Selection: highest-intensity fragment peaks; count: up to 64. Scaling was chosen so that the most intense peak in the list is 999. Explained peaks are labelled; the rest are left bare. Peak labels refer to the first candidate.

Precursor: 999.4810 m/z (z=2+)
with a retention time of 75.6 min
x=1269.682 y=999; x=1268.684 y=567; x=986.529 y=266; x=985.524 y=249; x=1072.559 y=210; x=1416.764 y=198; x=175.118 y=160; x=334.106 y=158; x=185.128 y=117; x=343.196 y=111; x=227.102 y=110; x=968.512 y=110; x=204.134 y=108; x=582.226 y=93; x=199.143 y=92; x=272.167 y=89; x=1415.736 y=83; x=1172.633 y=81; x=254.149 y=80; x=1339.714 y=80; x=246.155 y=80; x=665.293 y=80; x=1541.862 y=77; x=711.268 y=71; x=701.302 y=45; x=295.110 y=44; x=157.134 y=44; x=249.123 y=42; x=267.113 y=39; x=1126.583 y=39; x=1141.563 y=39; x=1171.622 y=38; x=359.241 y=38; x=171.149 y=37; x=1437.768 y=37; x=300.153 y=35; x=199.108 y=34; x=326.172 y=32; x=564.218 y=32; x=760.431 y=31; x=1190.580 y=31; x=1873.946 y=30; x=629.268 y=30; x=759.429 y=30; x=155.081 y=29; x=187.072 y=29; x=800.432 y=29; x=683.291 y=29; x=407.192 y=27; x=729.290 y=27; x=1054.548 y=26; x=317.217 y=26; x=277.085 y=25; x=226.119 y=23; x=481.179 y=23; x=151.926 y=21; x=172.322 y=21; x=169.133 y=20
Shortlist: unassigned
Measured neutral mass: 1996.947 Da

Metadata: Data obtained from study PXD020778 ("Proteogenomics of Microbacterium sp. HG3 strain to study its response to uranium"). The biological source of the sample is Microbacterium sp. Sample details: strain: HG3. Protease: trypsin. Acquisition was done on Q Exactive HF.